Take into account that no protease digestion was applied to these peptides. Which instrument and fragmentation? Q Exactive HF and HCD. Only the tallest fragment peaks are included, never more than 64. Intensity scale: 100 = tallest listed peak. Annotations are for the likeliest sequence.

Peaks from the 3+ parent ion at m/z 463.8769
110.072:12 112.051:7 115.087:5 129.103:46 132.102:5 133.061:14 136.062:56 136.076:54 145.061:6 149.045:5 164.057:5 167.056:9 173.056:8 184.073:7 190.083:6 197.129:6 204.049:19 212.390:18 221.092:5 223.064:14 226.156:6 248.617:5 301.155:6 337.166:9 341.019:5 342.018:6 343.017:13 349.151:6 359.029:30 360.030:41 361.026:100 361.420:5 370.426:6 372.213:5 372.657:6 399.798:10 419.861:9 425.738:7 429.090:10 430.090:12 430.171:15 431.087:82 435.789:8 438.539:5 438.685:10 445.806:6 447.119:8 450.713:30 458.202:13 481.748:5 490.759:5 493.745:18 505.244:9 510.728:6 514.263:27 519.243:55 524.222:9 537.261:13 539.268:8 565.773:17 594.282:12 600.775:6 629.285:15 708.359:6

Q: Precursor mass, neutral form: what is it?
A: By the relation M = (m/z − 1.00728) × 3, M is 1388.609 Da.

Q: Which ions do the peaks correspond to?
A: 110.072: imm. H; 133.061: y1; 136.076: imm. Y; 173.056: y2-NH3; 190.083: y2; 372.657: y6-NH3^2+; 430.171: y7-NH3^2+; 438.685: y7^2+; 450.713: b7^2+; 458.202: prec-NH3^3+; 510.728: b8-NH3^2+; 514.263: b4; 519.243: b8^2+; 524.222: int(DRDH); 600.775: b9^2+; 629.285: b5

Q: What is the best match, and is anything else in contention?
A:
1. RELDDRDHYGN 0.99

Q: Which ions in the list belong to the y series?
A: y1, y2 and y7.

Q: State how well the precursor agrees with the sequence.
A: The expected m/z is 463.8762, making the error +1.4 ppm.

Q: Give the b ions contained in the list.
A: b4, b5, b7, b8 and b9.